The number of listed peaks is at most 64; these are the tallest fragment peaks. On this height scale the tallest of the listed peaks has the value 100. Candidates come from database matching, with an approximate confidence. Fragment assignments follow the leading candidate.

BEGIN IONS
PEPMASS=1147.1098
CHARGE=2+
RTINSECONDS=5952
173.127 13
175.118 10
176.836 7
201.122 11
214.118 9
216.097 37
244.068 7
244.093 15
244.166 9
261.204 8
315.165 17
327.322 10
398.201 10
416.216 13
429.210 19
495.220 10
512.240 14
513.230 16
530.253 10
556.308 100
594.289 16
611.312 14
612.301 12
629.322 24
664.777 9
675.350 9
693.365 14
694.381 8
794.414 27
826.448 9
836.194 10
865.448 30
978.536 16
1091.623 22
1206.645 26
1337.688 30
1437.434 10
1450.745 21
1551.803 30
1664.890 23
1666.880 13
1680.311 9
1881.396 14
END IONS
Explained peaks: 173.13 a2; 201.12 b2; 214.12 NV internal; 216.10 NT internal; 244.17 y2; 315.17 b3; 398.20 b4-18; 416.22 b4; 429.21 NTNV internal; 512.24 b5-18; 513.23 b5-17; 530.25 b5; 556.31 y6; 611.31 b6-18; 612.30 b6-17; 629.32 b6; 675.35 y7-18; 693.37 y7; 794.41 y8; 865.45 y9; 978.54 y10; 1091.62 y11; 1206.65 y12; 1337.69 y13; 1450.75 y14; 1551.80 y15; 1664.89 y16
Interpretation: SLNTNVITLMDLLATHPSAGPK
Reliability: secure, 99%
Mods: none
Theoretical neutral mass: 2292.2148 Da
Explained intensity: 78%
Protein: Uncharacterized protein (NITMOv2_4428, A0A0K2GIL4)
Species: Nitrospira moscoviensis
Observed mass: 2292.205 Da
Residues the ladder does not order: S1-L2, P17-G20, P21-K22

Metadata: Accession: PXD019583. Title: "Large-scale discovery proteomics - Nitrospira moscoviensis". This one is from Nitrospira moscoviensis. Sample details: run type: fraction series; strain: M-1; genome: NZ_CP011801.1; material: cells; medium: NOB mineral salts medium with nitrite; setting: membrane bioreactor, steady state; extract: soluble protein fraction, high pH reversed-phase fractionated; fraction: high pH fraction 8. Proteolysis was carried out with trypsin. Measurements were performed with Q Exactive as the instrument.